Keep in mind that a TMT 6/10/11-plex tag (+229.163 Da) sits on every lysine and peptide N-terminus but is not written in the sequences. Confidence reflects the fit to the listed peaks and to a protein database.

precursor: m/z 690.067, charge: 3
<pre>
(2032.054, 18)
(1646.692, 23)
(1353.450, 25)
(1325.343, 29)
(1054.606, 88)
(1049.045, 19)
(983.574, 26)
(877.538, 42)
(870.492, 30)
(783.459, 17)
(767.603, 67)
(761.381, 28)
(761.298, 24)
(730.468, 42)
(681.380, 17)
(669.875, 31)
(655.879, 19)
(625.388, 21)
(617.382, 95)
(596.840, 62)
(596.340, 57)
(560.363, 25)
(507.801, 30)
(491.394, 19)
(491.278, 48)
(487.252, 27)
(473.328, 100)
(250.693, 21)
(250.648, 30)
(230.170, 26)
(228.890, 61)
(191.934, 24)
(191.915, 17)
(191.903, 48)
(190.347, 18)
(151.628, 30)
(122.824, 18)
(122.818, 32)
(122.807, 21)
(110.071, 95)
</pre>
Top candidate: ANPLGTSLAHFLGSPK
Match confidence: 0.90
Modified residues: only the fixed ones
Molecular formula: C89[13C]8H156N22[15N]2O25
Share of listed intensity explained: 53%
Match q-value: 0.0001
Observed mass: 2067.179 Da
Labelled peaks: 473.328 -> y2+, 110.071 -> Imm-H, 617.382 -> y4+, 1054.606 -> b9+, 596.840 -> b10++ 13C, 596.340 -> b10++, 730.468 -> y5+, 877.538 -> y6+, 669.875 -> b11++, 507.801 -> y7++, 870.492 -> b7+, 230.170 -> tag ion, 983.574 -> b8+, 560.363 -> y3+, 625.388 -> b4+, 783.459 -> b6+

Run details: Species of origin: Lacticaseibacillus rhamnosus. The sample: strain: BS-Pro-8 (KCTC 15876BP); material: bacterial vesicles (extracellular vesicles and cell-derived vesicles, pooled); method: TMT 6-plex, nano-LC C18, Orbitrap Exploris 480; tmt channels: extracellular vesicles and cell-derived vesicles. The protease used was trypsin. Dissociation method: HCD.